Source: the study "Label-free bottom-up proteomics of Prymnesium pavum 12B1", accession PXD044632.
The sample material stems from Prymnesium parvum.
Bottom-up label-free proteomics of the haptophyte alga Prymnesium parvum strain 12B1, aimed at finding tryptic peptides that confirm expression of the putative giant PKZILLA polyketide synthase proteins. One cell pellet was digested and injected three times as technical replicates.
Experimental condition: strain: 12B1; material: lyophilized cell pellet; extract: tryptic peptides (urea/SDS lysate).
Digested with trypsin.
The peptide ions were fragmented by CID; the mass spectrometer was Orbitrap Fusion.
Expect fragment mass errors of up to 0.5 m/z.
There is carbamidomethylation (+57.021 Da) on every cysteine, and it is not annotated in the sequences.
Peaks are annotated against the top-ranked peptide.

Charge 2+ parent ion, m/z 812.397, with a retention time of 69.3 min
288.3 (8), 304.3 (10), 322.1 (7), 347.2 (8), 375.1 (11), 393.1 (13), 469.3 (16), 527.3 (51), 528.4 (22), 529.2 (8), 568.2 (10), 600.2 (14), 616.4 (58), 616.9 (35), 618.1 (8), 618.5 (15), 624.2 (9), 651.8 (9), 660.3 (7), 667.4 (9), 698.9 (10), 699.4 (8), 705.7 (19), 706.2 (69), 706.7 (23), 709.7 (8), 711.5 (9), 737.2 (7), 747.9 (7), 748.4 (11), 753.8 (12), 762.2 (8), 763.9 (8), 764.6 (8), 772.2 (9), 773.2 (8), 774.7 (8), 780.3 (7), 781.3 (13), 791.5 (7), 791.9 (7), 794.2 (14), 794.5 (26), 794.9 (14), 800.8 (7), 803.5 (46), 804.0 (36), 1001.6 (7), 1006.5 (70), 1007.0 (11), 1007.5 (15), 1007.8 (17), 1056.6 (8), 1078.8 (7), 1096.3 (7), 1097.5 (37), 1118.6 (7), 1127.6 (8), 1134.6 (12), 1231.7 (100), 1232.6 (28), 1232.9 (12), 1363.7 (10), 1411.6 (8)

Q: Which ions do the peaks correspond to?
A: b3-18 at 304.3 | b3 at 322.1 | b4-18 at 375.1 | b4 at 393.1 | y3 at 469.3 | y4 at 568.2 | b6-18 at 600.2 | y10^2 at 616.4 | b6 at 618.5 | y11^2 at 651.8 | y5 at 667.4 | y6 at 781.3 | prec-18^2 at 803.5 | y8 at 1006.5 | b10 at 1056.6 | a11 at 1127.6 | y9 at 1134.6 | y10 at 1231.7 | y10 iso1 at 1232.6

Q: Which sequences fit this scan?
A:
* YGTAPQPQNVVMYR, confident

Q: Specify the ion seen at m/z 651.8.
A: m/z: 651.8 | Ion: y11^2 | Description: the last 11 residues (APQPQNVVMYR), charge 2+